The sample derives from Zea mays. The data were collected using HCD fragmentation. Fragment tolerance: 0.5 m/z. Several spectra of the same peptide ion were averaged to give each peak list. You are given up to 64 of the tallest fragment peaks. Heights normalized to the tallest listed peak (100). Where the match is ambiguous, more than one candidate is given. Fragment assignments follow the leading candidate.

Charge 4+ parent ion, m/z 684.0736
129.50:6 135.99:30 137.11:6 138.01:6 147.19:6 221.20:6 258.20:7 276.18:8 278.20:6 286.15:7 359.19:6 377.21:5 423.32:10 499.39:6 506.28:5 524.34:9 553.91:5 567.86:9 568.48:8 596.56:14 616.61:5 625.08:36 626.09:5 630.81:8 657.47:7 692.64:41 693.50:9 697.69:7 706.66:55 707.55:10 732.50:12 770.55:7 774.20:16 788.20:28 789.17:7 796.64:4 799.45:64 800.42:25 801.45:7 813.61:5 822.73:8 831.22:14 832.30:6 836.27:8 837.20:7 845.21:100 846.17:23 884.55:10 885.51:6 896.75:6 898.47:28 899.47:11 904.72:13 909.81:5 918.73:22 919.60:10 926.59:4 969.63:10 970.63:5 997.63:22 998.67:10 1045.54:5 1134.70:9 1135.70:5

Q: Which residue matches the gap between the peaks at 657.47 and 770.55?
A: A gap of 113.08 fits leucine or isoleucine (L/I), residue mass 113.08.

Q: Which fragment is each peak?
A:
mz,ion
147.19,y1
258.20,y2-H2O
276.18,y2
423.32,y3
499.39,b4
506.28,y4-H2O
524.34,y4
567.86,b10^2
596.56,b11^2
625.08,b12^2
657.47,b6
706.66,b13^2
770.55,b7
788.20,b14^2
799.45,y6
836.27,b15-H2O^2
845.21,b15^2
884.55,b8
885.51,b8+i
898.47,y7
899.47,y7+i
918.73,b16^2
969.63,a9
997.63,b9
998.67,b9+i
1045.54,y8
1134.70,b10
1135.70,b10+i

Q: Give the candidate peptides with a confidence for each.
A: {"RVNEGTLNLHGGYYNFVDC(+57.02)TFEK": "firm, 99%"}

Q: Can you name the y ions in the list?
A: y1, y2, y3, y4, y6, y7 and y8.

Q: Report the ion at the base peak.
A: That's b15^2 at m/z 845.21, in other words the first 15 residues (RVNEGTLNLHGGYYN), charge 2+.